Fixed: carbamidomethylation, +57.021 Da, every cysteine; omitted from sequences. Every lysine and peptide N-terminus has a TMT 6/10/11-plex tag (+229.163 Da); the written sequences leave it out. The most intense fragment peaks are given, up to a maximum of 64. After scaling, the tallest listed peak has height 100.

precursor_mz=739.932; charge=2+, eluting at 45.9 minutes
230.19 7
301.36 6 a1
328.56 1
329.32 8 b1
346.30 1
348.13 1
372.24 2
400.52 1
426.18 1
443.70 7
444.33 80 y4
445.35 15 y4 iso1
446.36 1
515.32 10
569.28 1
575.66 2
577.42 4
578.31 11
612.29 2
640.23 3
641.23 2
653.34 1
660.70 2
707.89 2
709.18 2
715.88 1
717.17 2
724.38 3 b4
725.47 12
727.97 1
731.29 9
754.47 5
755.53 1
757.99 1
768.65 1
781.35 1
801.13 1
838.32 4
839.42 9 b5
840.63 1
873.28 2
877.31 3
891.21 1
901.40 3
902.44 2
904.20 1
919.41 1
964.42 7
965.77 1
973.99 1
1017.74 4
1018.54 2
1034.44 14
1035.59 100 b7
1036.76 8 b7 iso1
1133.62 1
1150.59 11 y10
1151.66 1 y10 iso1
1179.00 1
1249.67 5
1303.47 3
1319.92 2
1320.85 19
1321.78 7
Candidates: {"VFFTDVPVIGR": "toss-up"}

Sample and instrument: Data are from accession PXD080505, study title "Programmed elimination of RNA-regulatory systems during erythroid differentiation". The study's record names Homo sapiens and Mus musculus. Recorded for this sample: material: sorted blood reticulocytes; method: TMT multiplexed, SPS-MS3 with FAIMS; fraction: BPRP fraction 09. Enzymatic digestion was performed using trypsin. Fragment ions were generated by CID. Fragment tolerance: 0.5 m/z.